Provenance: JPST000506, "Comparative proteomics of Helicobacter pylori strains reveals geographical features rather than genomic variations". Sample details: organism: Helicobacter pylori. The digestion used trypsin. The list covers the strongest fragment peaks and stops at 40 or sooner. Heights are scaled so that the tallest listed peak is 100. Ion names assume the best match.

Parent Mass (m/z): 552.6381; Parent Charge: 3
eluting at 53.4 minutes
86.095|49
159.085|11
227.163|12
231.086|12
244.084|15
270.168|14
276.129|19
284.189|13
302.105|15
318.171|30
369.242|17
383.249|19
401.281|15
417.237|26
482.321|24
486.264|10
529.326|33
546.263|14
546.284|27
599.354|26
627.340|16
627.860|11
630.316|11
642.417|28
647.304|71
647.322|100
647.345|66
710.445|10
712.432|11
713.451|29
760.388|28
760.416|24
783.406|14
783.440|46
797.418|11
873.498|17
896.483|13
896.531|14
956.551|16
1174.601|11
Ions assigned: {"318.17": "y3 +NGK", "417.24": "y4 +V", "546.28": "y5 +E", "647.35": "y6 +T", "760.42": "y7 +I", "873.50": "y8 +L", "1174.60": "y10 +WD", "783.44": "b7", "896.53": "b8 +L", "630.32": "y6-NH3", "486.26": "y9-NH3 2+", "86.10": "L/I immonium"}
Likeliest peptide: VGILVWDLITEVNGK
Probability correct: 90%
Precursor error: -22.3 ppm | Bond coverage: 7 of 14 | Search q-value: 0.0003 | Protein: HtrA (htrA, A0A5P6A7K8) | Location: 312-326 | Measured neutral mass: 1654.892 Da | Residues the ladder does not order: V1-V5, W6-D7, N13-K15